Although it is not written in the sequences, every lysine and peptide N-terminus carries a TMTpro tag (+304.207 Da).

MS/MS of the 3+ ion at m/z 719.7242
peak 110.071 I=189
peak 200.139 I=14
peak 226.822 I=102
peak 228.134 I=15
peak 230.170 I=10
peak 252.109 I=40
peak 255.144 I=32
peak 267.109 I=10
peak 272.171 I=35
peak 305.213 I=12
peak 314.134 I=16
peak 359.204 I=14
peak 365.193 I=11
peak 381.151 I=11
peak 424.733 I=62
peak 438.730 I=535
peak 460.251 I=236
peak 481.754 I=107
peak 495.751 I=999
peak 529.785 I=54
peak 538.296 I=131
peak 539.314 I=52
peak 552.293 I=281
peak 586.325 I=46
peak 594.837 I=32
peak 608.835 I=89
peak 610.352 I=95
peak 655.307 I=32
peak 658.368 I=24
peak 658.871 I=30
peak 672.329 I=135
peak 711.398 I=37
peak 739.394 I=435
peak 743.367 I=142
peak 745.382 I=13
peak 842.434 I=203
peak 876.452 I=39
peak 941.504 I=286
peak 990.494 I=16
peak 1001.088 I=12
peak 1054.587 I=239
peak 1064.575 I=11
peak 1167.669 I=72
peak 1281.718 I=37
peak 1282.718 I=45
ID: YAAEHNIIVVAPDTSPR [99%]
Modifications: only the fixed ones
Marked peaks: 272.171 y2, 359.204 y3, 460.251 y4, 672.329 y6, 743.367 y7, 842.434 y8, 941.504 y9, 1054.587 y10, 1167.669 y11, 1281.718 y12, 539.314 b2, 610.352 b3, 739.394 b4, 876.452 b5, 438.730 b5++, 990.494 b6, 495.751 b6++, 552.293 b7++, 608.835 b8++, 658.368 b9++, 255.144 y2-NH3, 655.307 y6-NH3, 711.398 a4, 200.139 internal-NI-CO, 228.134 internal-NI, 252.109 internal-HN, 267.109 internal-EH, 314.134 internal-PDT, 365.193 internal-HNI, 381.151 internal-EHN, 110.071 imm(H), 305.213 cleaved tag, 658.871 b9++ M+1, 1282.718 y12 M+1

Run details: Proteolysis was carried out with trypsin. Which instrument? Orbitrap Fusion Lumos.